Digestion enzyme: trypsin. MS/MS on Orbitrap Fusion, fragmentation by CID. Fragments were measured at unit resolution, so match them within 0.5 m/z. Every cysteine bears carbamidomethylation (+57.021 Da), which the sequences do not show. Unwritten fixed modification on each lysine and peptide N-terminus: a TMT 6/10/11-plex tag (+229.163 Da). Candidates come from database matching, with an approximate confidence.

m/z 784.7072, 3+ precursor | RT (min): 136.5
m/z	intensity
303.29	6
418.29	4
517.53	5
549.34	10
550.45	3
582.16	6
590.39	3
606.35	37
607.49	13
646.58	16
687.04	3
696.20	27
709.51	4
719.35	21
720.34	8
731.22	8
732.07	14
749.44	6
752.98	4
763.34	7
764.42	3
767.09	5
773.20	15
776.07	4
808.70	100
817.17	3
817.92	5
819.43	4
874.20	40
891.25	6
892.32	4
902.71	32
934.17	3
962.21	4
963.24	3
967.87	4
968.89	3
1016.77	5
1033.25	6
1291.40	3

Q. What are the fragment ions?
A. y2 (303.29), y3 (418.29), y4 (549.34), y5 (606.35), y6 (719.35), b3 (590.39), b6 (819.43), b10(2+) (646.58), b11(2+) (696.20), b15(2+) (874.20), b16(2+) (902.71), b11-H2O(2+) (687.04), b14-H2O(2+) (808.70), b13-H2O(2+) or y7-NH3 (773.20), y4 M+1 (550.45), y5 M+1 (607.49), y6 M+1 (720.34)

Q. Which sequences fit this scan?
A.
- CEATGADVEEVATAIGMDQR (almost certain, 99%)

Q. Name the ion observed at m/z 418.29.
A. Identity of m/z 418.29: y3 - the last 3 residues (DQR), charge 1+.

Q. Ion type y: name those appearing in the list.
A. y2, y3, y4, y5 and y6.